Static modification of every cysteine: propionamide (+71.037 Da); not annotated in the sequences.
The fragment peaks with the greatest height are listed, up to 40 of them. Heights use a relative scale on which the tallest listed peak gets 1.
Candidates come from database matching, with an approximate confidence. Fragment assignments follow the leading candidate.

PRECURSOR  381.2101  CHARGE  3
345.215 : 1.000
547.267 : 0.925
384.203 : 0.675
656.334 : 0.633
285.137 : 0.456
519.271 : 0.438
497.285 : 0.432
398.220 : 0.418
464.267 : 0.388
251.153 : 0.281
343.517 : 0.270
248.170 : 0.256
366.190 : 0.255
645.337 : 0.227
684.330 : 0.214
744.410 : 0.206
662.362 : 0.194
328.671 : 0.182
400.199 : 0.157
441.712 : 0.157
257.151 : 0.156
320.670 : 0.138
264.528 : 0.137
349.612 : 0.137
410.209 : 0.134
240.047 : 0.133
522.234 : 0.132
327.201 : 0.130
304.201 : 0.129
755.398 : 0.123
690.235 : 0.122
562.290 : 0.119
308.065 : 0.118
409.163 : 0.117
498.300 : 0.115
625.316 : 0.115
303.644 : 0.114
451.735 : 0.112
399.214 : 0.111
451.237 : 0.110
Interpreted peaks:
y3 +PTK 345.22
y5 +YH 645.34
y6 +V 744.41
y8(3+) +HF 343.52
b2 +IH 251.15
b3 +F 398.22
b4 +V 497.29
b6(2+) +YH 399.21
y3-H2O 327.20
y4-H2O 464.27
int. HFV 384.20
int. VYH 400.20
int. FVY 410.21
int. HFVY 547.27
Potential peptides:
* IHFVYHPTK (0.90)
Error: +0.4 ppm | Intensity explained: 52% | Backbone bonds with an ion: 5 of 8 | Taxon: Homo sapiens | Precursor neutral mass: 1140.608 Da | Order taken from the database: Y5-H6, P7-K9

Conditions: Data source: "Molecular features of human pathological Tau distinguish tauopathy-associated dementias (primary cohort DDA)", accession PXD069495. The origin of the sample is Homo sapiens. Conditions of this sample: material: cerebral cortex; clinical group: chronic traumatic encephalopathy; extract: sarkosyl-insoluble fraction. The peptides result from digestion with trypsin. Instrument used: timsTOF Pro.